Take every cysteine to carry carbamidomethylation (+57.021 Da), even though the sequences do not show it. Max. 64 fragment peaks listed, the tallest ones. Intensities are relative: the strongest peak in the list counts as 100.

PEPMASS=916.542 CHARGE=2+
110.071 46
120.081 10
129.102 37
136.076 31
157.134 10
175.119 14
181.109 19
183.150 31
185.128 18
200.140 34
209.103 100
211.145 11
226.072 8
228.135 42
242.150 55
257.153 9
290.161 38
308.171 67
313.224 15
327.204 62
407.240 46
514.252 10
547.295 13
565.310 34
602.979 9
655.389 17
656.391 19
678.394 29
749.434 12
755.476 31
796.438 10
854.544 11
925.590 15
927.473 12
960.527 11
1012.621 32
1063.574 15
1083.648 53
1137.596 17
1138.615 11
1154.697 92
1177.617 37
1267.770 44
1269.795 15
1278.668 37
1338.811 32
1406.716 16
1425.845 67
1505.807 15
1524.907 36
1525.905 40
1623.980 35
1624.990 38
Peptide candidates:
1. HAVVSAIAASAVPSLVLAR, 0.99
Chemical formula: C82H142N24O23; Matched intensity: 67%; Bond coverage: 12 of 18; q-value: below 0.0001; From protein: Large ribosomal subunit protein uL4 C-terminal domain-containing protein (LOC101253039, A0A3Q7IM38); Residues: 130-148; Stretches of unproven order: H1-A2, P13-A18
Annotation: {"b2": 209.103, "y12": 1154.697, "b3": 308.171, "y15": 1425.845, "int. AIAA": 327.204, "y11": 1083.648, "H immonium": 110.071, "b4": 407.240, "y13": 1267.770, "y16+i": 1525.905, "y17+i": 1624.990, "b3-H2O": 290.161, "y16": 1524.907, "y17": 1623.980, "b6": 565.310, "y10": 1012.621, "y14": 1338.811, "y7": 755.476, "b7": 678.394, "a2": 181.109, "int. AI": 185.128, "y9": 925.590, "y1": 175.119, "b6-H2O": 547.295, "b8": 749.434, "y8": 854.544, "b11-H2O": 960.527, "int. AI-CO": 157.134}

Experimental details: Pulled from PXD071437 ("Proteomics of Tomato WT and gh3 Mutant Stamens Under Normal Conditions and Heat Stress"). Organism(s): Solanum lycopersicum. Sample conditions: strain: Micro-Tom; material: stamens from 10 mm floral buds. Digestion protease: trypsin. Data were collected on Q Exactive.